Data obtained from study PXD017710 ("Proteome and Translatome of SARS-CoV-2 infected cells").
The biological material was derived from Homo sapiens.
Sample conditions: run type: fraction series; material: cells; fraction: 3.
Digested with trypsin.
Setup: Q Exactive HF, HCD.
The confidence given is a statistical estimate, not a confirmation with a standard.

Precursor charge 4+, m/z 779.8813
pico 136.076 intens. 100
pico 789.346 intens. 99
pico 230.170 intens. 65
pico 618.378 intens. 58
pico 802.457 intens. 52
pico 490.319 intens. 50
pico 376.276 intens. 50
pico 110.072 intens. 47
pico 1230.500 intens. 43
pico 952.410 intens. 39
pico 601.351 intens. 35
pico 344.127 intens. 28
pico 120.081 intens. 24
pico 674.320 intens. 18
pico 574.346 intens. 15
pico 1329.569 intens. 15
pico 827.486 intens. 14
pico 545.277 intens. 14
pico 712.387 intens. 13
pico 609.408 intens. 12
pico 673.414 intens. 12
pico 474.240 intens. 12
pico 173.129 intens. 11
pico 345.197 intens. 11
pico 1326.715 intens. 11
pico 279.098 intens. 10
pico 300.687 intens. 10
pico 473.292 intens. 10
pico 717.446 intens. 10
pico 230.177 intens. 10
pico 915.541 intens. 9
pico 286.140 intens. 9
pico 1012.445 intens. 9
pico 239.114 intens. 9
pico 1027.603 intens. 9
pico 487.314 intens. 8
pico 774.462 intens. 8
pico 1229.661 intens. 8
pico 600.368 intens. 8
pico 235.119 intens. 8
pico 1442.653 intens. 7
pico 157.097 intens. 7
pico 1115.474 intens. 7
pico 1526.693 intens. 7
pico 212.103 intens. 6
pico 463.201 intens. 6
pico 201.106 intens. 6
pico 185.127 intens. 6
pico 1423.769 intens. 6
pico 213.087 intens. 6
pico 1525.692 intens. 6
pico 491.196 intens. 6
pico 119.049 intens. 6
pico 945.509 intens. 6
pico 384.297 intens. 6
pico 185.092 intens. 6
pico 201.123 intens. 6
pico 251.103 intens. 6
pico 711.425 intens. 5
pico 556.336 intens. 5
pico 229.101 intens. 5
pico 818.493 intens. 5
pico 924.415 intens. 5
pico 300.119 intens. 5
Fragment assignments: 110.072 immonium H, 120.081 immonium F, 136.076 immonium Y, 173.129 TV-CO internal, 201.106 PM-CO internal, 201.123 TV internal, 229.101 PM internal, 230.170 intact tag, 235.119 HP internal, 239.114 TH internal, 251.103 DY-CO internal, 279.098 DY internal, 344.127 PMD internal, 345.197 b1+, 376.276 y1+, 473.292 y2-NH3+, 474.240 b2+, 490.319 y2+, 491.196 PMDF internal, 545.277 b3+, 600.368 y3-H2O+, 601.351 y3-NH3+, 618.378 y3+, 674.320 b4+, 717.446 y4+, 789.346 b5+, 818.493 y5+, 924.415 a6+, 952.410 b6+, 1012.445 b15++, 1115.474 b7+, 1230.500 b8+, 1329.569 b9+, 1442.653 b10+, 1525.692 b11-H2O+, 1526.693 b11-H2O+ isotope
Candidates, best first:
* [+229.1629]-DEAEDYYDVITHPMDFQTVQNK[+229.1629]	firm
Theoretical neutral mass: 3115.4850 Da | Error: +3.5 ppm | Explained intensity: 75% | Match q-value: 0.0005 | From protein: Tyrosine-protein kinase BAZ1B (BAZ1B, Q9UIG0) | Position in protein: 1371-1392 | Precursor neutral mass: 3115.496 Da